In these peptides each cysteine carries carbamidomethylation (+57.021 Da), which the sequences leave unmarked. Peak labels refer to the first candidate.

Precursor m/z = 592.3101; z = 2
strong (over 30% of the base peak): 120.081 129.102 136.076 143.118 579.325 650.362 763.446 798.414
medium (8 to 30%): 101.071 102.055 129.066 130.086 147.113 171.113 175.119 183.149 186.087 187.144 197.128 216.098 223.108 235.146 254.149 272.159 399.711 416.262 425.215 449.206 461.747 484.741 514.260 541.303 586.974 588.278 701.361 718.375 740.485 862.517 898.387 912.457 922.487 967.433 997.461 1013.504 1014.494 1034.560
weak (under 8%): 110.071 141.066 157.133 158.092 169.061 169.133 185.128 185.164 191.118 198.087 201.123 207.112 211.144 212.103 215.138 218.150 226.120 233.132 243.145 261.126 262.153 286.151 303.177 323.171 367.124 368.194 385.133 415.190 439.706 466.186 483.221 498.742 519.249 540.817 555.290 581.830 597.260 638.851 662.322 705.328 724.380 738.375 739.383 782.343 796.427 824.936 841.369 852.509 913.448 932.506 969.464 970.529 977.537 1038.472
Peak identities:
* 798.414 = y6
* 136.076 = imm. Y
* 143.118 = a2
* 588.278 = y4
* 399.711 = y6++
* 171.113 = b2
* 912.457 = y7
* 175.119 = y1
* 1013.504 = y8
* 254.149 = b3-H2O
* 701.361 = y5
* 425.215 = y3
* 272.159 = b3
* 368.194 = b4-H2O
* 158.092 = y1-NH3
* 498.742 = y8-NH3++
* 262.153 = y2
* 555.290 = y9-NH3++
Candidate: GLTNPIYYSR, 99%
Chemical formula: C54H82N14O16 | Mass error: +2.0 ppm | Bond coverage: 8 of 9 | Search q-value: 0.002 | Neutral mass: 1182.606 Da
Likely also present: QGDTVNKGDVIAYIQR/3 at m/z 592.98, with b2 186.087, y2 303.177, y3 416.262, y4 579.325, y5 650.362, y6 763.446, y7 862.517, y8 977.537, y9 1034.560

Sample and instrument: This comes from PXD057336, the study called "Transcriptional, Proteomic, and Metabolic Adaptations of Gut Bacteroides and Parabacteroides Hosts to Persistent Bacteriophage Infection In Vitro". Digestion protease: trypsin. MS instrument: Orbitrap Exploris 480 | fragmentation: HCD.